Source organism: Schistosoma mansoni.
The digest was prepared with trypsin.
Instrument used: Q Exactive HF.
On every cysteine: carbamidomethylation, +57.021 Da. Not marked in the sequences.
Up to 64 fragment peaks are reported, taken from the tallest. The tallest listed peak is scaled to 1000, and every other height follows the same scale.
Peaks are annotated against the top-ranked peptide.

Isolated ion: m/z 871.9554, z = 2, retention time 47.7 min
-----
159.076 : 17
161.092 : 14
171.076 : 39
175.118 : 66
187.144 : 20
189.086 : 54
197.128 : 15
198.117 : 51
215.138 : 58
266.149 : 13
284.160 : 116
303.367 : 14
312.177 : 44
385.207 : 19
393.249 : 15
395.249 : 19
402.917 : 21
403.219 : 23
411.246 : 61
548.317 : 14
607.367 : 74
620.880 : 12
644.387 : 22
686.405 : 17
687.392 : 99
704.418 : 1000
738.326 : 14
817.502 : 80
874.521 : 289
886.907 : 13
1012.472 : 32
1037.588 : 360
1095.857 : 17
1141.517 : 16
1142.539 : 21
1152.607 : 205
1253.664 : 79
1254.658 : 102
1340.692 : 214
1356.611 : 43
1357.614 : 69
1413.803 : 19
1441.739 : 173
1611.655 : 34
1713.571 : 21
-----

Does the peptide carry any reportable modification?
None.

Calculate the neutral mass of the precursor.
Taking the proton mass 1.00728 off the m/z and then multiplying by 2 gives 1741.896 Da.

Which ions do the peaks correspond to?
161.092 a2, 171.076 b2-H2O, 175.118 y1, 187.144 int TI-CO, 189.086 b2, 197.128 int PV, 215.138 int TI, 284.160 b3-H2O, 312.177 y2, 385.207 b4-H2O, 393.249 int PPVV, 403.219 b4, 411.246 y3, 607.367 y5, 687.392 y6-NH3, 704.418 y6, 817.502 y7, 874.521 y8, 1037.588 y9, 1152.607 y10, 1253.664 y11, 1254.658 y11 isotope, 1340.692 y12, 1441.739 y13

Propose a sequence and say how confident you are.
STITSTDYGLPPVVHR
Confidence in the match: near certain, 99%

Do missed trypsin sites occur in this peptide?
No missed sites.

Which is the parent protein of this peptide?
Uncharacterized protein (A0A3Q0KRF9), residues 250 to 265 (not unique: other genes encoding it, 2).

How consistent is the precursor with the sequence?
Expected m/z 871.9572; deviation -2.1 ppm.